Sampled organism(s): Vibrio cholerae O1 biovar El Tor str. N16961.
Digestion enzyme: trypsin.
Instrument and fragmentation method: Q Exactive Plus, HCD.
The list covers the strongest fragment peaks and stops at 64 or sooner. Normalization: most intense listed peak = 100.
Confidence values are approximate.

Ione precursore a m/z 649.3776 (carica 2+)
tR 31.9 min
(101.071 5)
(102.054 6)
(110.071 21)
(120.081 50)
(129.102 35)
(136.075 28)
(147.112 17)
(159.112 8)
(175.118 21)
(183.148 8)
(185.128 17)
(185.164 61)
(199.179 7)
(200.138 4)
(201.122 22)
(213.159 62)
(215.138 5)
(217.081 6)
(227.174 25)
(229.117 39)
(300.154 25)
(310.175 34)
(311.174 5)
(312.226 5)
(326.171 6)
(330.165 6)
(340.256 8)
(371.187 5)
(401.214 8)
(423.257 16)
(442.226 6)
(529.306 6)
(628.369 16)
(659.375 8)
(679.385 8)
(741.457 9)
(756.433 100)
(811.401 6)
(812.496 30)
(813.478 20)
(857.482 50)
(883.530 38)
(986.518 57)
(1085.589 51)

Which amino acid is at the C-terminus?
R = arginine.

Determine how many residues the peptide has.
Peptide length = 12 residues.

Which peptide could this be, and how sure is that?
{"LVVETPVNLSAR": "99%"}

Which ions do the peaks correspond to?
{"y1+": 175.118, "y6+": 659.375, "y7+": 756.433, "y8+": 857.482, "y9+": 986.518, "y10+": 1085.589, "b2+": 213.159, "b3+": 312.226, "b4-H2O+": 423.257, "a2+": 185.164, "internal-LS": 201.122, "internal-VE": 229.117, "internal-VET": 330.165, "imm. E": 102.054}

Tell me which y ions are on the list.
y1, y6, y7, y8, y9 and y10.

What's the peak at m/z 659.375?
At m/z 659.375: y6+, corresponding to the last 6 residues (VNLSAR), charge 1+.